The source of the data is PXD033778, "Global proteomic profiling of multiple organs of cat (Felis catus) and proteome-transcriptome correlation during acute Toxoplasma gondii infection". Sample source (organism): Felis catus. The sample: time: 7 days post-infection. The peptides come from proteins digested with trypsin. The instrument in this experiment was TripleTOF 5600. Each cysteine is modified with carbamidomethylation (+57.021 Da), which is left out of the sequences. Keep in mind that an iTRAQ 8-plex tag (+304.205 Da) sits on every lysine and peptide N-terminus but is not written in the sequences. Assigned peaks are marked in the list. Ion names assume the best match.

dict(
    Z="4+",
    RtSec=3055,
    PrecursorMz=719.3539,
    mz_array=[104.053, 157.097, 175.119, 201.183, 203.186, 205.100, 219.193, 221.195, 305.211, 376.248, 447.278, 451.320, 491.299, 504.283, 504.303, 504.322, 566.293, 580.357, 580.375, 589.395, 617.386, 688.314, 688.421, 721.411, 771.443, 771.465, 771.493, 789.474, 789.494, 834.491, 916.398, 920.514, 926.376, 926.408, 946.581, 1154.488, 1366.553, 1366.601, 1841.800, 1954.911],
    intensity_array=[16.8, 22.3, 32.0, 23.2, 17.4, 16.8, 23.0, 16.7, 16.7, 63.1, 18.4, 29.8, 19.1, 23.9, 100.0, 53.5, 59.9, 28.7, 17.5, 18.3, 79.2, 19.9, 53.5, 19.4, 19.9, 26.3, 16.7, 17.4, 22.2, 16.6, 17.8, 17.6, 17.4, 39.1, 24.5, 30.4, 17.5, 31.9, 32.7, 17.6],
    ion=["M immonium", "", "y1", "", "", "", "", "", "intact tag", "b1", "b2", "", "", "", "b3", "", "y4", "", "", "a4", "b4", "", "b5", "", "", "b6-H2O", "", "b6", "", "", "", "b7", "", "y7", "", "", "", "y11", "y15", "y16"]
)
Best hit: AAGLATMISTMRPDIDNMDEYVR
Confidence: 99%
Modifications: only the fixed ones; Molecular formula: C114[13C]7H200N33[15N]O40S3; Calculated monoisotopic mass: 2873.4028 Da; Precursor mass error: -5.7 ppm; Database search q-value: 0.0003; Organism: Felis catus; Order not fixed by the main ion series: S9-R12, P13-D16, N17-D19, E20-V22